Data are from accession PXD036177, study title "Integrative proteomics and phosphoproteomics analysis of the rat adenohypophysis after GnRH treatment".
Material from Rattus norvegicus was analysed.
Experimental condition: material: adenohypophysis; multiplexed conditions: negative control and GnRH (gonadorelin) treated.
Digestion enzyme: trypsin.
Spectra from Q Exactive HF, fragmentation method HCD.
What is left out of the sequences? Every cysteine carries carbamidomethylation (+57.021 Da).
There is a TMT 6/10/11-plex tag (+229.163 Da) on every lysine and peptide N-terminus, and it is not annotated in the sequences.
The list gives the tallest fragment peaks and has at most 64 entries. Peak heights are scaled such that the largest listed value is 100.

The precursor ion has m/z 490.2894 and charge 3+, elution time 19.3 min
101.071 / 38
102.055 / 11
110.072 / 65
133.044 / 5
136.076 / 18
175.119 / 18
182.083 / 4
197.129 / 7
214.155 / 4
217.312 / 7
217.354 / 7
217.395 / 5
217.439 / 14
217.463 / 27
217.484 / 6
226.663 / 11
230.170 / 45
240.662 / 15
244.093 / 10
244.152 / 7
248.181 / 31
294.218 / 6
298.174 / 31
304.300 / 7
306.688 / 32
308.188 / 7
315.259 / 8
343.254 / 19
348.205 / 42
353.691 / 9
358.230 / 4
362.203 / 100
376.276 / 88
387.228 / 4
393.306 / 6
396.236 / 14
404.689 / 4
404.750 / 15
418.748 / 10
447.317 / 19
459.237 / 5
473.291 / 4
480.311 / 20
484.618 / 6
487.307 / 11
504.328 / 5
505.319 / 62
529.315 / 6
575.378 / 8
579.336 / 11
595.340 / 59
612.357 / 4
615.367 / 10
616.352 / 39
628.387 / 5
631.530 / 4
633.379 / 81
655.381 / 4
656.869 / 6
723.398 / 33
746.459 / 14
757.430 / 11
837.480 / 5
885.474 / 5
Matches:
1) IHDQIQEK 99%
Modifications: only the fixed ones | Chemical formula: C59[13C]8H111N15[15N]2O19 | Calculated mass: 1467.8451 Da | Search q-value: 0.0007 | Residues the ladder does not order: none
What each peak is: 101.071 Imm-Q, 102.055 Imm-E, 110.072 Imm-H, 230.170 cleaved tag, 240.662 b2 2+, 244.093 DQ internal, 298.174 b3 2+, 308.188 y3-H2O 2+, 315.259 a1, 343.254 b1, 353.691 b4-NH3 2+, 362.203 b4 2+, 376.276 y1, 418.748 b5 2+, 480.311 b2, 484.618 prec-NH3 3+, 487.307 y2-H2O, 505.319 y2, 595.340 b3, 615.367 y3-H2O, 616.352 y3-NH3, 633.379 y3, 723.398 b4, 746.459 y4